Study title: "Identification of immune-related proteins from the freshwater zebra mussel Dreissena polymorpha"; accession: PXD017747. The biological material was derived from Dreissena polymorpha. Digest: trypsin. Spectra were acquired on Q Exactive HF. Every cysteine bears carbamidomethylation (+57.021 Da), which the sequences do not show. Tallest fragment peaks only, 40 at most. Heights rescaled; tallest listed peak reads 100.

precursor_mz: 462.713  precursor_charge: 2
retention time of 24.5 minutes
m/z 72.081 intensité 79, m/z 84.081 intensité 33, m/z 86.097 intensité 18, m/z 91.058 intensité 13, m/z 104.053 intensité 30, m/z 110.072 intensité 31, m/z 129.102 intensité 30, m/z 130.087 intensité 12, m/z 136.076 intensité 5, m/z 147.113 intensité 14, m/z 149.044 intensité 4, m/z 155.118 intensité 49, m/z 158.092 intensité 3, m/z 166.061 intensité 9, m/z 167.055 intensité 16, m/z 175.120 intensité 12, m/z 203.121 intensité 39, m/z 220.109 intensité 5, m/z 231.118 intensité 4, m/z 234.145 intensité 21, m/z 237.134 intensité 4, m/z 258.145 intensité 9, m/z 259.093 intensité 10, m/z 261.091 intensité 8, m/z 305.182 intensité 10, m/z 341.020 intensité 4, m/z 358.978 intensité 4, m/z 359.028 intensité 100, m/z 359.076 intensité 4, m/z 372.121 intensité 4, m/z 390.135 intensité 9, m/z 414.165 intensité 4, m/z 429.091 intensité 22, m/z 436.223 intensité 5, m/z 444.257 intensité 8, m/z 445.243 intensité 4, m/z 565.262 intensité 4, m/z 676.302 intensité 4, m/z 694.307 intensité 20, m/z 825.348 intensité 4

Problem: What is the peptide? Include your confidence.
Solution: VMEQ[+0.9840]MASK
Chance of being right: 0.99

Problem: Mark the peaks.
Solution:
72.081  imm. V
84.081  imm. K-NH3
104.053  imm. M
129.102  y1-H2O
130.087  y1-NH3
147.113  y1
203.121  a2
231.118  b2
234.145  y2
305.182  y3
372.121  int(MEQ[+0.9840]-H2O)
390.135  int(MEQ[+0.9840])
436.223  y4
565.262  y5
676.302  y6-H2O
694.307  y6
825.348  y7

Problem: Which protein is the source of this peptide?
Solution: Uncharacterized protein (DPMN_154696, A0A9D4JAM8), residues 29 to 36.